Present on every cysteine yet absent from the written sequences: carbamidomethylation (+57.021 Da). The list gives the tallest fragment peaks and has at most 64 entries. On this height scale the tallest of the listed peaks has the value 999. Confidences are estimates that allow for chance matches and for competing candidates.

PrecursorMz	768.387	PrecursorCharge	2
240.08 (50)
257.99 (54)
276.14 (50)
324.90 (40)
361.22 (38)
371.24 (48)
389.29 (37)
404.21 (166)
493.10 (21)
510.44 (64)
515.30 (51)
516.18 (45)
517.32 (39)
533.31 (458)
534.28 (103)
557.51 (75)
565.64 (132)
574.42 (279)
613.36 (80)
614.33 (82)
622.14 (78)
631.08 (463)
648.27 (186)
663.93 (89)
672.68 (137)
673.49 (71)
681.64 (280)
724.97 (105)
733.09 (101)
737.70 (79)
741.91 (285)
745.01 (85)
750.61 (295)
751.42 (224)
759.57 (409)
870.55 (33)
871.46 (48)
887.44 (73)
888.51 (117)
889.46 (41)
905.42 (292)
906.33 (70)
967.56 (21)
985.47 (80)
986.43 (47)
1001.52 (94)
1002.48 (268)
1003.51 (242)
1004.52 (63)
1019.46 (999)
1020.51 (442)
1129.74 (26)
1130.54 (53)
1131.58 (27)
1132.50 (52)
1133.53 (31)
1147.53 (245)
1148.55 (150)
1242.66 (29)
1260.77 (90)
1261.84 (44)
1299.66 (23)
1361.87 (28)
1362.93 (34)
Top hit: SSTLKNQEDEKTR (secure)
Modifications: none; Theoretical neutral mass: 1534.7587 Da; Matched intensity: 70%; Bonds covered: 7 of 12; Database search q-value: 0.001; Protein: Peptidyl-prolyl cis-trans isomerase G (Ppig, A2AR02); Precursor neutral mass: 1534.759 Da
Assignments:
a4: 361.22
b4-H2O: 371.24
y3: 404.21
y8(2+): 510.44
y4-H2O: 515.30
y4: 533.31
y4 M+1: 534.28
y9(2+): 574.42
b6-H2O: 613.36
b6-NH3: 614.33
y10(2+) or b11(2+): 631.08
y5: 648.27
y11(2+) or b12(2+): 681.64
y12(2+): 724.97
precursor-H2O(2+): 759.57
b8-H2O: 870.55
b8-NH3: 871.46
y7-H2O: 887.44
b8: 888.51
b8 M+1: 889.46
y7: 905.42
y7 M+1: 906.33
b9-H2O: 985.47
y8-H2O: 1001.52
y8-NH3: 1002.48
y8: 1019.46
y8 M+1: 1020.51
y9-NH3: 1130.54
y9-NH3 M+1: 1131.58
b10: 1132.50
b10 M+1: 1133.53
y9: 1147.53
y9 M+1: 1148.55
y10 or b11: 1260.77

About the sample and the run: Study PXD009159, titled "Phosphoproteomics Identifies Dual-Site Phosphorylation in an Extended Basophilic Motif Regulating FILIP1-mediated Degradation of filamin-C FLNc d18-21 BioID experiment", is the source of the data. The sample is from Mus musculus. The study asks which proteins lie close to the filamin-C (FLNc) Ig-like domains 18-21, including its unique insert, in contracting mouse myotubes, using quantitative BioID. SILAC-labelled C2 myotubes expressing BirA* alone, BirA*-FLNc d18-21 with biotin, or BirA*-FLNc d18-21 without biotin were mixed 1:1:1 before streptavidin pull-down. Conditions of this sample: strain: C2; material: myotubes; treatment: electrical pulse stimulation 4 h; time: differentiation day 4; extract: streptavidin pull-down of biotinylated proteins; mixed conditions: BirA* control, BirA*-FLNc d18-21 with biotin, BirA*-FLNc d18-21 without biotin. Enzymatic digestion was performed using trypsin. Tandem mass spectra were obtained on LTQ Orbitrap Elite. Fragments were measured at unit resolution, so match them within 0.5 m/z.